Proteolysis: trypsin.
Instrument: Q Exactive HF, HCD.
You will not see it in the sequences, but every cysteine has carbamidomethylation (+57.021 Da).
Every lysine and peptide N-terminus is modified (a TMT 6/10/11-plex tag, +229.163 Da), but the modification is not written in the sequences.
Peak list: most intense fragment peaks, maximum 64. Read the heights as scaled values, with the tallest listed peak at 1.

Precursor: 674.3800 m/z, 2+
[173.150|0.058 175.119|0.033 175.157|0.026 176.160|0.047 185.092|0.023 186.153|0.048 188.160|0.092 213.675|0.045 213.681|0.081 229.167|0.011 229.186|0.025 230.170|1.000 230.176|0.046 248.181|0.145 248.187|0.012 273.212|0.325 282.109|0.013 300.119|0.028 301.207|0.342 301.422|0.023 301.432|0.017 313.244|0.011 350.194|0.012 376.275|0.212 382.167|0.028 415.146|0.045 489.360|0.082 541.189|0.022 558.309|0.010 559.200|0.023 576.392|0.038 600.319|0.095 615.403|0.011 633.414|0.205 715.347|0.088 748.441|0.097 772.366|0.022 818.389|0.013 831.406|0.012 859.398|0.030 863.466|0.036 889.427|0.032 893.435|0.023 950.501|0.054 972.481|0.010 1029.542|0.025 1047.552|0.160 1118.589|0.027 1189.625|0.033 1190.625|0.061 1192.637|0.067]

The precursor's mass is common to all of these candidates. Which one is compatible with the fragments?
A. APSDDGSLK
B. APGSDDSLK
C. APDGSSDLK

A.

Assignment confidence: 0.99
What each peak is: int. PS 185.092, tag ion 230.170, a1 273.212, int. PSD-H2O 282.109, int. PSD 300.119, b1 301.207, y1 376.275, int. PSDD 415.146, y2 489.360, int. PSDDGS 559.200, y3 576.392, b4 600.319, y4-H2O 615.403, y4 633.414, b5 715.347, y5 748.441, b6 772.366, a7 831.406, b7 859.398, y6 863.466, y7 950.501, b8 972.481, y8-H2O 1029.542, y8 1047.552